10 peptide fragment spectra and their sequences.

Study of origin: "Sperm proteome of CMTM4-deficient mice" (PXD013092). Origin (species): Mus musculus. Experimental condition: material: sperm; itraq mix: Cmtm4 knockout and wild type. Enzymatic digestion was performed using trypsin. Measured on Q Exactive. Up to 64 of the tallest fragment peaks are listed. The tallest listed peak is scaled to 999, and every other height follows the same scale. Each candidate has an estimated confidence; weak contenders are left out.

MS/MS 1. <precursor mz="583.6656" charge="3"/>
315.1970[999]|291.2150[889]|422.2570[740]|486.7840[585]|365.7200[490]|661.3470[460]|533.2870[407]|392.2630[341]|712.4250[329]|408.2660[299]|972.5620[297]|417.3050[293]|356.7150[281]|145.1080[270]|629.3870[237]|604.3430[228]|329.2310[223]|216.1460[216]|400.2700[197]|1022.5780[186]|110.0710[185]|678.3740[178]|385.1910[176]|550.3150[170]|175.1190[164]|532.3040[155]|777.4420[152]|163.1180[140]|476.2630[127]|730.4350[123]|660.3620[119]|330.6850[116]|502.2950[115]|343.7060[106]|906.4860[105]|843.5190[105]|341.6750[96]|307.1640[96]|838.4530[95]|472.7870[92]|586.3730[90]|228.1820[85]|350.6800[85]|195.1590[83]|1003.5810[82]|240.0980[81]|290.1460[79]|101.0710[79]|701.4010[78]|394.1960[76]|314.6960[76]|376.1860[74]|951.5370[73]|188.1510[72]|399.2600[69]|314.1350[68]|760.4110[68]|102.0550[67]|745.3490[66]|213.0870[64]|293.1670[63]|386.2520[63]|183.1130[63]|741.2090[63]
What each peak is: y1+ 291.2150 | y2+ 422.2570 | y3+ 550.3150 | y4+ 678.3740 | y5+ 777.4420 | y6+ 906.4860 | b1+ 417.3050 | b3+ 629.3870 | b3++ 315.1970 | b4+ 730.4350 | b4++ 365.7200 | b5+ 843.5190 | b6+ 972.5620 | b6++ 486.7840 | y3-H2O+ 532.3040 | y3-NH3+ 533.2870 | y4-H2O+ 660.3620 | y4-NH3+ 661.3470 | y5-NH3+ 760.4110 | b4-H2O+ 712.4250 | b4-H2O++ 356.7150 | int PD 213.0870 | int PDT 314.1350 | immonium Q 101.0710 | immonium E 102.0550 | cleaved tag 145.1080
Leading candidate: (itraq4)-K(itraq4)PDTIEVQQMK(itraq4) (0.90)
Chemical formula: C68[13C]9H133N18[15N]3O22S | Calculated mass: 1747.9868 Da | Mass error: -6.7 ppm | Matched intensity: 63%

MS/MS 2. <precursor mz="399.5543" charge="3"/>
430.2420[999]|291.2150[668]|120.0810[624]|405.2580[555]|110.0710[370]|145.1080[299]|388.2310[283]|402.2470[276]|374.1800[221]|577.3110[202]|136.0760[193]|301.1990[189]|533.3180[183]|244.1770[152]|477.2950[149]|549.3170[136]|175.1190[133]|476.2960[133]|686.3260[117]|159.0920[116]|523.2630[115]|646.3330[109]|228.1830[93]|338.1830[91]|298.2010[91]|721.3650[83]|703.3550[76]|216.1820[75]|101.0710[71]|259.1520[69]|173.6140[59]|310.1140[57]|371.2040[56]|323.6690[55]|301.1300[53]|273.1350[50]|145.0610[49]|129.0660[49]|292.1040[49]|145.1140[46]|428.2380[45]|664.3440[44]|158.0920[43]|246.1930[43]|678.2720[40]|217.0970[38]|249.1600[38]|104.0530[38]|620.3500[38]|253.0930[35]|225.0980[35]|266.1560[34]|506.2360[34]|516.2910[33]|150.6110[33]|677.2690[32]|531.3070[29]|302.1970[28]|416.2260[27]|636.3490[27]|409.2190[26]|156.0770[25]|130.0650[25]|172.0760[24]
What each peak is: y1+ 291.2150 | y2+ 405.2580 | y3+ 476.2960 | y4+ 533.3180 | y5+ 620.3500 | b1+ 244.1770 | b2+ 301.1990 | b3+ 430.2420 | b4+ 577.3110 | b5+ 664.3440 | b6+ 721.3650 | y2-NH3+ 388.2310 | y4-NH3+ 516.2910 | b5-H2O+ 646.3330 | b6-H2O+ 703.3550 | a1+ 216.1820 | a3+ 402.2470 | a4+ 549.3170 | a5+ 636.3490 | int GA-CO 101.0710 | int GA 129.0660 | int SG 145.0610 | immonium F 120.0810 | cleaved tag 145.1080
Leading candidate: (itraq4)-VGEFSGANK(itraq4) (0.99)
Chemical formula: C47[13C]6H85N13[15N]2O16 | Calculated mass: 1195.6441 Da | Mass error: -2.5 ppm | Matched intensity: 65%

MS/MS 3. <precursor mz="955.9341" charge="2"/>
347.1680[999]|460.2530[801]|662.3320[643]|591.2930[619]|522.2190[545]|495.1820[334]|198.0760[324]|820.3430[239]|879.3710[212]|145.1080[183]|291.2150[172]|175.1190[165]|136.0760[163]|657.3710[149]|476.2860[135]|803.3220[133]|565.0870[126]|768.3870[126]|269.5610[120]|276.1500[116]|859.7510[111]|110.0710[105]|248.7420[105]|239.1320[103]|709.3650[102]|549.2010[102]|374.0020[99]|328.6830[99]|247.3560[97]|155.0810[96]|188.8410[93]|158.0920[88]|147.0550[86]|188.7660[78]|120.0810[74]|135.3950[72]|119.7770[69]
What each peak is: y1+ 175.1190 | y3+ 495.1820 | y6+ 820.3430 | b1+ 276.1500 | b3+ 522.2190 | b6+ 879.3710 | y1-NH3+ 158.0920 | y6-NH3+ 803.3220 | cleaved tag 145.1080
Leading candidate: (itraq4)-MMDLEDVIPLDC(cam)C(cam)R (0.90)
Chemical formula: C75[13C]3H131N20[15N]O26S4 | Calculated mass: 1909.8528 Da | Mass error: +0.4 ppm | Matched intensity: 26%

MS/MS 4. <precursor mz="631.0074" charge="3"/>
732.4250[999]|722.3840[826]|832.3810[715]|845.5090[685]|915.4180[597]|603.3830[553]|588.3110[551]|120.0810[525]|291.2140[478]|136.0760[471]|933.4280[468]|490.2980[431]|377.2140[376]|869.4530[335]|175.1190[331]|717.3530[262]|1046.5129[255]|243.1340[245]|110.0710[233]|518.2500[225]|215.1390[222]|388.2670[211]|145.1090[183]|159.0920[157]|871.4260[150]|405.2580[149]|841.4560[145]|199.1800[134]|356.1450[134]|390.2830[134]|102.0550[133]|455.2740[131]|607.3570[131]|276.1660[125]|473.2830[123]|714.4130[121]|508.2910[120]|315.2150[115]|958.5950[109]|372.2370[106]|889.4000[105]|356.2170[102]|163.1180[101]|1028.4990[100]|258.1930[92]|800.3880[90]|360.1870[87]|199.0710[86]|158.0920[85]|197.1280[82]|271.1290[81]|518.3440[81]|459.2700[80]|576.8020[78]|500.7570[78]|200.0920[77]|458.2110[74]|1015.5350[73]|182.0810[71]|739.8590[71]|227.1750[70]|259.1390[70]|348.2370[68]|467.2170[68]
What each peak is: y1+ 175.1190 | y2+ 276.1660 | y3+ 377.2140 | y4+ 490.2980 | y5+ 603.3830 | y6+ 732.4250 | y7+ 845.5090 | y8+ 958.5950 | b2+ 315.2150 | b3+ 372.2370 | b4+ 473.2830 | b5+ 588.3110 | b6+ 717.3530 | b7+ 832.3810 | b8+ 933.4280 | b9+ 1046.5129 | y1-NH3+ 158.0920 | y2-NH3+ 259.1390 | y3-NH3+ 360.1870 | y6-H2O+ 714.4130 | b4-H2O+ 455.2740 | b8-H2O+ 915.4180 | b9-H2O+ 1028.4990 | int TL-H2O 197.1280 | int LI-CO 199.1800 | int TL 215.1390 | int LI 227.1750 | int IE 243.1340 | int LIE 356.2170 | immonium E 102.0550 | cleaved tag 145.1090
Leading candidate: (itraq4)-GLGTDEDTLIEILTTR (0.99)
Chemical formula: C78[13C]3H139N20[15N]O30 | Calculated mass: 1890.0068 Da | Mass error: -3.4 ppm | Matched intensity: 60%

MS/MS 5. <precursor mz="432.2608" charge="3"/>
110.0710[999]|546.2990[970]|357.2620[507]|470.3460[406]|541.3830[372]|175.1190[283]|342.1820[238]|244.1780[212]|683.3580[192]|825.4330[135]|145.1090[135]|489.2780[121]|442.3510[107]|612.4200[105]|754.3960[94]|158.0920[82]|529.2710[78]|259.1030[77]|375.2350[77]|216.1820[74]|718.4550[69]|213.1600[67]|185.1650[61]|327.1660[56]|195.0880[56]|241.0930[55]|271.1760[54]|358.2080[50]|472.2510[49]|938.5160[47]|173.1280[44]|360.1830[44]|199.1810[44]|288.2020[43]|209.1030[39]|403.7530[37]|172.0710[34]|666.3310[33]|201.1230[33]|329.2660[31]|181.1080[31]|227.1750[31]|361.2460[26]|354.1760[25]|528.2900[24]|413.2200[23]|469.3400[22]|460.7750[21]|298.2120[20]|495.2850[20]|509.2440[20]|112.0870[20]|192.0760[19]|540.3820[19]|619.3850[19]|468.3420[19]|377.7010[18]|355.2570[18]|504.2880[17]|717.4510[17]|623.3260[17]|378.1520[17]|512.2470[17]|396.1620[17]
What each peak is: y1+ 175.1190 | y2+ 288.2020 | y3+ 375.2350 | y4+ 489.2780 | y5+ 546.2990 | y6+ 683.3580 | y6++ 342.1820 | y7+ 754.3960 | y7++ 377.7010 | y8+ 825.4330 | y8++ 413.2200 | y9+ 938.5160 | b1+ 244.1780 | b2+ 357.2620 | b3+ 470.3460 | b4+ 541.3830 | b5+ 612.4200 | b7++ 403.7530 | b8++ 460.7750 | b9++ 504.2880 | y1-NH3+ 158.0920 | y2-NH3+ 271.1760 | y3-NH3+ 358.2080 | y4-NH3+ 472.2510 | y5-H2O+ 528.2900 | y5-NH3+ 529.2710 | y6-NH3+ 666.3310 | b9-H2O++ 495.2850 | a1+ 216.1820 | a2+ 329.2660 | a3+ 442.3510 | int GN 172.0710 | int SL-CO 173.1280 | int AH-CO 181.1080 | int HG 195.0880 | int LI-CO 199.1810 | int SL 201.1230 | int AH 209.1030 | int LI 227.1750 | int GNS-H2O 241.0930 | int GNS 259.1030 | int LIA 298.2120 | int HGNS 396.1620 | immonium H 110.0710 | immonium R-NH3 112.0870 | cleaved tag 145.1090
Leading candidate: (itraq4)-VLIAAHGNSLR (0.99)
Chemical formula: C54[13C]3H99N18[15N]O15 | Calculated mass: 1293.7639 Da | Mass error: -2.6 ppm | Matched intensity: 92%

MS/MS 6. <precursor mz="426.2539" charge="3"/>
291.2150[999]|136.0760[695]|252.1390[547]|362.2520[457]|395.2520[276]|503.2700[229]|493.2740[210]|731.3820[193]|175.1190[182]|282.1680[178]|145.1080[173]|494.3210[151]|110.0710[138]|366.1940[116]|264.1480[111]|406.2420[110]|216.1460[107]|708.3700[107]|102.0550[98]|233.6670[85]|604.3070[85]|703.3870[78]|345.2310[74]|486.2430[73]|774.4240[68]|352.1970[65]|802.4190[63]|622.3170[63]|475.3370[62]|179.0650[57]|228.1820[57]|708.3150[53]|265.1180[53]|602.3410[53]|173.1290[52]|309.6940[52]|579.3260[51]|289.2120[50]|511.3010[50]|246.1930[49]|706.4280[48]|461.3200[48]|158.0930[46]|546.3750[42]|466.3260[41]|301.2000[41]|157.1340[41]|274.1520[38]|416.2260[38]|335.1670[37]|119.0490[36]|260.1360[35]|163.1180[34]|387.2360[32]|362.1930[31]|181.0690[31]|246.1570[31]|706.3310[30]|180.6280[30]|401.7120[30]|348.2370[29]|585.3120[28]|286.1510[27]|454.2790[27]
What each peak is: y1+ 291.2150 | y2+ 362.2520 | y3+ 475.3370 | y4+ 546.3750 | b3+ 503.2700 | b3++ 252.1390 | b4+ 602.3410 | b5+ 731.3820 | b5++ 366.1940 | b6+ 802.4190 | b6++ 401.7120 | b3-NH3+ 486.2430 | b4-NH3+ 585.3120 | a5+ 703.3870 | a6+ 774.4240 | immonium E 102.0550 | cleaved tag 145.1080
Leading candidate: (itraq4)-RSDVEAIAK(itraq4) (0.99)
Chemical formula: C49[13C]6H97N15[15N]2O17 | Calculated mass: 1275.7390 Da | Mass error: +0.7 ppm | Matched intensity: 46%

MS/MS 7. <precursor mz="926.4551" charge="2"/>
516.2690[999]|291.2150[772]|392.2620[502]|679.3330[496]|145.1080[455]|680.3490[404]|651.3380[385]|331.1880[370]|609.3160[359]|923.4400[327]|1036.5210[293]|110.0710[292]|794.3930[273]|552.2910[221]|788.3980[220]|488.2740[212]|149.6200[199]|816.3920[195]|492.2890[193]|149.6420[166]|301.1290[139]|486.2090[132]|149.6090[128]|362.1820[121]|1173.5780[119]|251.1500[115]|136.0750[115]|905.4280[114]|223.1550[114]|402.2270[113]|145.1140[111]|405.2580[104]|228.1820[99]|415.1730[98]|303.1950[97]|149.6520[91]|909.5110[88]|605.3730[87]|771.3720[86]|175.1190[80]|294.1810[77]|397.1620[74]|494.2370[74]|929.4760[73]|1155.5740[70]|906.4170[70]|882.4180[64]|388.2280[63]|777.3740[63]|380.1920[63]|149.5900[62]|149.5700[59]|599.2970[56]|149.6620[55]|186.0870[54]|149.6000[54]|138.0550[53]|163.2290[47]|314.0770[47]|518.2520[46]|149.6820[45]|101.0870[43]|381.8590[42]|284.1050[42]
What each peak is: y1+ 291.2150 | y2+ 392.2620 | y3+ 552.2910 | y4+ 609.3160 | y5+ 680.3490 | y6+ 794.3930 | y7+ 923.4400 | y8+ 1036.5210 | y9+ 1173.5780 | b1+ 331.1880 | b2+ 402.2270 | b3+ 516.2690 | b4+ 679.3330 | b5+ 816.3920 | b6+ 929.4760 | y6-NH3+ 777.3740 | y7-H2O+ 905.4280 | y7-NH3+ 906.4170 | y9-H2O+ 1155.5740 | a1+ 303.1950 | a3+ 488.2740 | a4+ 651.3380 | a5+ 788.3980 | int AN 186.0870 | int HL-CO 223.1550 | int HL 251.1500 | int YH 301.1290 | int HLE-H2O 362.1820 | int HLE 380.1920 | int NYH 415.1730 | int ANYH 486.2090 | int HLEN 494.2370 | immonium H 110.0710 | immonium Y 136.0750 | cleaved tag 145.1080
Leading candidate: (itraq4)-WANYHLENAGC(cam)TK(itraq4) (0.99)
Chemical formula: C76[13C]6H122N22[15N]2O23S | Calculated mass: 1850.8977 Da | Mass error: -1.1 ppm | Matched intensity: 78%

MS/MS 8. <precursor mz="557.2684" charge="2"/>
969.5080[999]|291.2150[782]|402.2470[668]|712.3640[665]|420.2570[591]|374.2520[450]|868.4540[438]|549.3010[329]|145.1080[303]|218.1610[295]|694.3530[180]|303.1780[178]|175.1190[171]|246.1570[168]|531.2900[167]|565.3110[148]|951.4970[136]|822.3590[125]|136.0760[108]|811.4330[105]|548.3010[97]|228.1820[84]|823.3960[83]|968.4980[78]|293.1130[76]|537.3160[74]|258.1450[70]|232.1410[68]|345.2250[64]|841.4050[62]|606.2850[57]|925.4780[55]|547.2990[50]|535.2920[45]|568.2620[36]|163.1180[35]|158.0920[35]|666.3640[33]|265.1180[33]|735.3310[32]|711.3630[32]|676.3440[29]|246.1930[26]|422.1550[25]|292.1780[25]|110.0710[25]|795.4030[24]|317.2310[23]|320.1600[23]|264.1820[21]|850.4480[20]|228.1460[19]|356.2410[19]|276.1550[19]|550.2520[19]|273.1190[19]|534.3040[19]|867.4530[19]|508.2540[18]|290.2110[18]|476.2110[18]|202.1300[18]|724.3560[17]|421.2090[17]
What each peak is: y1+ 175.1190 | y6+ 606.2850 | y7+ 735.3310 | y8+ 822.3590 | b1+ 292.1780 | b3+ 508.2540 | y1-NH3+ 158.0920 | y2-NH3+ 273.1190 | a1+ 264.1820 | cleaved tag 145.1080
Leading candidate: (itraq4)-FSEGTSADR (0.90)
Chemical formula: C43[13C]3H72N13[15N]O18 | Calculated mass: 1112.5220 Da | Mass error: +0.2 ppm | Matched intensity: 9%

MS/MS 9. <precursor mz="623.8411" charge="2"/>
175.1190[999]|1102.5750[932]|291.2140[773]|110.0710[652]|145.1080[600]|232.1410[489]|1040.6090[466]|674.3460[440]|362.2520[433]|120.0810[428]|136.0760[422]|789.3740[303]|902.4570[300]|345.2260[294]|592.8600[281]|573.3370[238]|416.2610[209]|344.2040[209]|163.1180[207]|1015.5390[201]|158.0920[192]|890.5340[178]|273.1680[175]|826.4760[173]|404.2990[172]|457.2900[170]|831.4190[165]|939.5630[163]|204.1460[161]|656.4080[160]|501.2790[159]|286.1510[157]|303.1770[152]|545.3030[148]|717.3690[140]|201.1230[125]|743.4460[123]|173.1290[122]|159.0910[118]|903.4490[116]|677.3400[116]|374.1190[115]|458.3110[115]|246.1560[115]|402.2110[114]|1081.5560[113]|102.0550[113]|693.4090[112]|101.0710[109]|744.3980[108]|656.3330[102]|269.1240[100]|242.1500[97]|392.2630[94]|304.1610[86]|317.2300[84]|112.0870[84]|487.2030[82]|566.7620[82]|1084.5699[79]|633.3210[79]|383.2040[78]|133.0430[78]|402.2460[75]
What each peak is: y1+ 175.1190 | y2+ 303.1770 | y3+ 416.2610 | y4+ 545.3030 | y5+ 674.3460 | y6+ 789.3740 | y7+ 902.4570 | y8+ 1015.5390 | b1+ 232.1410 | b2+ 345.2260 | b3+ 458.3110 | b4+ 573.3370 | b6+ 831.4190 | y1-NH3+ 158.0920 | y2-NH3+ 286.1510 | y5-H2O+ 656.3330 | a1+ 204.1460 | a2+ 317.2300 | int DEE 374.1190 | int LDEE 487.2030 | immonium Q 101.0710 | immonium E 102.0550 | immonium R-NH3 112.0870 | cleaved tag 145.1080
Leading candidate: (itraq4)-SILDEELQR (0.99)
Chemical formula: C50[13C]3H91N14[15N]O19 | Calculated mass: 1245.6687 Da | Mass error: -0.8 ppm | Matched intensity: 41%

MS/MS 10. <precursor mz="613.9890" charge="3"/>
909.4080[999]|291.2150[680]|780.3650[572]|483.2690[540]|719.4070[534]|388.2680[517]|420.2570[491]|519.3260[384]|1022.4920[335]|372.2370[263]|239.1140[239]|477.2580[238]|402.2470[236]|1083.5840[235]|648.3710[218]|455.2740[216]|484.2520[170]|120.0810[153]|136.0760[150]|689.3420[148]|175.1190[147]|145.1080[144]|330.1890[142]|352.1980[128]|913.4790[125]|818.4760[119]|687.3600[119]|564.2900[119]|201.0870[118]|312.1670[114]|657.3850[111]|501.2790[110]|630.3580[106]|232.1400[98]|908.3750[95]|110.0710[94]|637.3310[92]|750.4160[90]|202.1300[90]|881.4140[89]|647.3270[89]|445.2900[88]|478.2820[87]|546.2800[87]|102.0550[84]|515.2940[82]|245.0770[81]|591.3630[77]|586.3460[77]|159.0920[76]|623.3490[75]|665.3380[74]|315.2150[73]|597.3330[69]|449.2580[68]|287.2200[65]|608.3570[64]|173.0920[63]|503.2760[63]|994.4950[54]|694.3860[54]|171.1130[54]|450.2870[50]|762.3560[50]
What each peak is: y1+ 291.2150 | y2+ 420.2570 | y3+ 519.3260 | y4+ 648.3710 | y5+ 719.4070 | y6+ 818.4760 | b1+ 202.1300 | b2+ 330.1890 | b3+ 477.2580 | b4+ 564.2900 | b5+ 665.3380 | b6+ 780.3650 | b7+ 909.4080 | b8+ 1022.4920 | y2-H2O+ 402.2470 | y4-H2O+ 630.3580 | b4-H2O+ 546.2800 | b5-H2O+ 647.3270 | b6-H2O+ 762.3560 | a7+ 881.4140 | a8+ 994.4950 | int VA 171.1130 | int AE-CO 173.0920 | int AE 201.0870 | int DE 245.0770 | immonium E 102.0550 | immonium F 120.0810 | cleaved tag 145.1080
Leading candidate: (itraq4)-GQFSTDELVAEVEK(itraq4) (0.99)
Chemical formula: C75[13C]6H130N18[15N]2O28 | Calculated mass: 1838.9505 Da | Mass error: -2.9 ppm | Matched intensity: 57%